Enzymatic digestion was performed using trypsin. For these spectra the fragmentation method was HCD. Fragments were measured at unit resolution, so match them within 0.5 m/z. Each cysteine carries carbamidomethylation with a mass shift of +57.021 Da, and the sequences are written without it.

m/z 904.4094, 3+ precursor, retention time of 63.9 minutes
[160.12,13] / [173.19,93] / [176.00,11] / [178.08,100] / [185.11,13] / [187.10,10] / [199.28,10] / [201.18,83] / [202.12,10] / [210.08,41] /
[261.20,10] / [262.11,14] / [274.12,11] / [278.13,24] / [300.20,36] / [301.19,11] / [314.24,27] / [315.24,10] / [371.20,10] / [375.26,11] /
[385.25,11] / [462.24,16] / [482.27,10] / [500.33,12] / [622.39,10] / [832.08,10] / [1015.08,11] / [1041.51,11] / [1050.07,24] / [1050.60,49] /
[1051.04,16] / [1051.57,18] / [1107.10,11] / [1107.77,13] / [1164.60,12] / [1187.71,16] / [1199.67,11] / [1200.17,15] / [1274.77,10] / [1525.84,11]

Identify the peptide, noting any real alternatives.
SLLADIASDYHNHSHGEELCSGGNK
Certainty: 0.99

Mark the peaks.
261.20 y2, 375.26 y4, 462.24 y5, 622.39 y6, 1050.60 y10, 1187.71 y11, 1525.84 y14, 1050.07 y19^2, 1199.67 y22^2, 201.18 b2, 314.24 b3, 385.25 b4, 500.33 b5, 300.20 y3-H2O, 482.27 b5-H2O, 173.19 a2

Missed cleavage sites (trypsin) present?
No site was missed.

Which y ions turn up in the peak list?
y2, y4, y5, y6, y10, y11, y14, y19 and y22.